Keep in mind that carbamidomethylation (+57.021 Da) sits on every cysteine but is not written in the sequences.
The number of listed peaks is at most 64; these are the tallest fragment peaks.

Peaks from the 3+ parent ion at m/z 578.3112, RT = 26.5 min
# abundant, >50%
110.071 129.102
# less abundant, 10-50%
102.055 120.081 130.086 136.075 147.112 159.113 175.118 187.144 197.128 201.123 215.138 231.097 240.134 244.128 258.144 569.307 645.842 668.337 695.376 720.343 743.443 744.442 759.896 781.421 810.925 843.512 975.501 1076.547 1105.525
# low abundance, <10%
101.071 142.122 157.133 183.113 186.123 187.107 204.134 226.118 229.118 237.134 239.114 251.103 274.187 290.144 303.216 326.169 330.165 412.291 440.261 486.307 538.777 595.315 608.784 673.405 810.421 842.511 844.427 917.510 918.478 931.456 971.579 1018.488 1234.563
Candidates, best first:
#1 ITEVTLTGHISYDRK [99%]
PTMs: none
Molecular formula: C76H125N21O25
Matched intensity: 54%
Cleavages seen: 12 of 14
Neutral mass: 1731.912 Da
Stretches of unproven order: S11-D13
Interpreted peaks:
- 102.055: Imm-E
- 110.071: Imm-H
- 129.102: y1-H2O
- 130.086: y1-NH3
- 136.075: Imm-Y
- 147.112: y1
- 187.144: a2
- 197.128: b2-H2O
- 215.138: b2
- 303.216: y2
- 326.169: b3-H2O
- 330.165: int(TEV)
- 538.777: y9++
- 595.315: y10++
- 645.842: y11++
- 668.337: y5
- 695.376: y12++
- 759.896: y13++
- 781.421: y6
- 810.421: y14++
- 810.925: y14++ isotope
- 918.478: y7
- 975.501: y8
- 1076.547: y9

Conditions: Protein digestion was performed with trypsin. The instrument in this experiment was Q Exactive HF-X.